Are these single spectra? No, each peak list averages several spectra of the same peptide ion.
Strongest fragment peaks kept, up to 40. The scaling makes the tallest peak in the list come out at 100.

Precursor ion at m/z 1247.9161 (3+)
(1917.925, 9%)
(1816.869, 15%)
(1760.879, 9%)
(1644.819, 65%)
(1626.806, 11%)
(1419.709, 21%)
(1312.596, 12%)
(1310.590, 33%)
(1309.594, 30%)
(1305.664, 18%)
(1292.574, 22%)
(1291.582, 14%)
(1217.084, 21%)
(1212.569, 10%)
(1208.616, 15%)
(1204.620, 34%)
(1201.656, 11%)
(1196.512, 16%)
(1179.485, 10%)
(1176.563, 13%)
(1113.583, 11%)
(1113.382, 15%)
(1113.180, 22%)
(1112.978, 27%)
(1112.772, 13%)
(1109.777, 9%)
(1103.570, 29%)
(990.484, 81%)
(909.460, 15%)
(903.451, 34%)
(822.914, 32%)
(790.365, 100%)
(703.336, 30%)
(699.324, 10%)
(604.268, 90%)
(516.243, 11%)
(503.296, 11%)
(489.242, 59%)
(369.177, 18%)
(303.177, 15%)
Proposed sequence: AFDNSC[Carbamidomethyl]PLSGFIPAAEFTGDPQNTTLSLSVN[Deamidated]GEQR (0.90)
Cleavages seen: 16 of 34 | Protein match: Oxaloacetate tautomerase YcgM (ycgM, P76004) | Position in protein: 123-157 | Residues the ladder does not order: A1-F11, P13-F17, G19-D20, P21-Q22, G32-E33, Q34-R35
Fragment assignments:
303.177 y(2)
369.177 internal PAAE
489.242 y(4)
516.243 internal PAAEF
604.268 y(5)
703.336 y(6)
790.365 y(7)
822.914 y(15)²⁺
903.451 y(8)
990.484 y(9)
1103.570 y(10)
1179.485 b(11)-NH3
1196.512 b(11)
1204.620 y(11)
1217.084 y(23)²⁺
1291.582 b(12)-H2O
1292.574 b(12)-NH3
1305.664 y(12)
1309.594 b(12)
1310.590 b(12) 13C
1419.709 y(13)
1626.806 y(15)-H2O
1644.819 y(15)
1816.869 y(17)
1917.925 y(18)

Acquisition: organism=Escherichia coli. Peptides were fragmented with HCD.